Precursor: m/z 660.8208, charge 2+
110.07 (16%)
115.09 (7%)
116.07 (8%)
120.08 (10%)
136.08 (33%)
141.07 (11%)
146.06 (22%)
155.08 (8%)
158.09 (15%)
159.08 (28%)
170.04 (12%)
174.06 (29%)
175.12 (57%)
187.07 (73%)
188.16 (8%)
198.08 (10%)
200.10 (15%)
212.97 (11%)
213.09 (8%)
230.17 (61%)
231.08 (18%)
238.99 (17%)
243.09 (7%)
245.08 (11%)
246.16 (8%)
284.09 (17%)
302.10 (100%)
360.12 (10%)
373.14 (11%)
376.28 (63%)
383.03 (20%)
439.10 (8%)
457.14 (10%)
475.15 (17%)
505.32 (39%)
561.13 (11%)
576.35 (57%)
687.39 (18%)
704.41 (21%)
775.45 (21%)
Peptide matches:
  (ac)-MGEDAAQAEK(tmt)	very high
Formula: C51[13C]4H90N13[15N]O21S; Precursor error: +3.0 ppm; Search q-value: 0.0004; From protein: Caveolae-associated protein 2 (CAVIN2, O95810); Position in protein: 1-10; Species: Homo sapiens; Measured neutral mass: 1319.627 Da
Explained peaks:
  376.28 y1
  505.32 y2
  576.35 y3
  704.41 y4
  775.45 y5
  174.06 b1
  231.08 b2
  360.12 b3
  475.15 b4
  687.39 y4-NH3
  457.14 b4-H2O
  146.06 a1
  284.09 GED-H2O internal
  302.10 GED internal
  373.14 GEDA internal
  230.17 tag ion

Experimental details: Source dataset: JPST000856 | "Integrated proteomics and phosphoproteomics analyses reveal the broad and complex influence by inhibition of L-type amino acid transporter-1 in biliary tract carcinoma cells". In terms of species, the sample is from Homo sapiens. Sample details: strain: KKU-100; material: biliary tract cancer cells; extract: whole proteome. The proteins underwent trypsin digestion. The experiment used Q Exactive as its mass spectrometer.